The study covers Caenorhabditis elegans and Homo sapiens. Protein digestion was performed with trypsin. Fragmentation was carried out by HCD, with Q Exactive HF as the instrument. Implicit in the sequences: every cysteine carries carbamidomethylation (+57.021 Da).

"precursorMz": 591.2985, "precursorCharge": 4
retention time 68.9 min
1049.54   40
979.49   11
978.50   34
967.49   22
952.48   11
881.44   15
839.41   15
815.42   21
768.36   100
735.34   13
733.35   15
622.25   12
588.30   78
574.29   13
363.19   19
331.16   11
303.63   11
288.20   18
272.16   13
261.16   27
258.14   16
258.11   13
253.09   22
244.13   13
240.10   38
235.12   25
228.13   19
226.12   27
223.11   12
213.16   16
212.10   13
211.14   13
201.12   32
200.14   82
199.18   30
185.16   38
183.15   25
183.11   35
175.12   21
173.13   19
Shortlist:
  NLDAVHDITVAYPHNIPQSEK selected as M+1 (probable, 85%)
  other (unlikely, 15%)
Modified residues: none
Theoretical neutral mass: 2360.1761 Da
Bonds covered: 7 of 20
Measured neutral mass: 2361.165 Da (M+1 peak)
Assigned peaks: y3 = 363.19; y5 = 588.30; y7 = 815.42; y8 = 952.48; y9 = 1049.54; b2 = 228.13; b9 = 979.49; y2-H2O = 258.14; a2 = 200.14; internal TVA = 272.16